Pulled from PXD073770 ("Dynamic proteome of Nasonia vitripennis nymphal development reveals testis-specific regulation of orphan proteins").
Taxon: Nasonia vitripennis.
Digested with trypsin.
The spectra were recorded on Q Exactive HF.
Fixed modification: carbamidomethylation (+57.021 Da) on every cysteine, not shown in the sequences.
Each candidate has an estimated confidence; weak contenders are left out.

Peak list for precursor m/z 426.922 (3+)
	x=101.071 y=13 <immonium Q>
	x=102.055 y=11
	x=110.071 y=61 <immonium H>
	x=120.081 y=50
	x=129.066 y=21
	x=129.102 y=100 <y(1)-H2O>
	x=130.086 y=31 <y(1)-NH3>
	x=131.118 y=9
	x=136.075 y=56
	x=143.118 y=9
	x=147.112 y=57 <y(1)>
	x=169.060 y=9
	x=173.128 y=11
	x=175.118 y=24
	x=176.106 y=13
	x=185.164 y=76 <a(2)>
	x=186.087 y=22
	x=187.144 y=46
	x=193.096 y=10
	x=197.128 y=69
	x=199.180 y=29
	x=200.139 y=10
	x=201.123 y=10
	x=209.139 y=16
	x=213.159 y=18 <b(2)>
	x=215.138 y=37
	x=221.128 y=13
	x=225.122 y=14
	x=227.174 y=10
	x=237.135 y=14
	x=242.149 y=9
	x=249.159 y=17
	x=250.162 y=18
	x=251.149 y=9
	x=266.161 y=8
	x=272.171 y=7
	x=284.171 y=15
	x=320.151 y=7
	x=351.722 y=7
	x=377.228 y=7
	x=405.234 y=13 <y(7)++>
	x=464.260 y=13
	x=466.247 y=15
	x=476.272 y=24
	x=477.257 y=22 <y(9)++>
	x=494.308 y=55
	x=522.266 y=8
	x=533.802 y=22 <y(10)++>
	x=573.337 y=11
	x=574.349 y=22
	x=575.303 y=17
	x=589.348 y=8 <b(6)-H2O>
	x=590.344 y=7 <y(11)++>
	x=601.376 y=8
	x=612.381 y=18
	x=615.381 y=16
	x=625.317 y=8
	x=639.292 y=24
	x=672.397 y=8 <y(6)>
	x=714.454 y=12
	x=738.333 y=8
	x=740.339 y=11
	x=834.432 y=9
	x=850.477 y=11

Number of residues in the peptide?
Residues: 12.

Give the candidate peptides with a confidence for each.
VIIGSHQINAVK (confidence 0.99)

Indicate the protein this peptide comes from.
Protein farnesyltransferase subunit beta (A0A7M7QHA4), residues 383 to 394 (not unique: other genes encoding it, 2).

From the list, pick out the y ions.
y1, y6, y7, y9, y10 and y11.

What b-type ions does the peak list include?
b2.

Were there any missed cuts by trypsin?
It has none.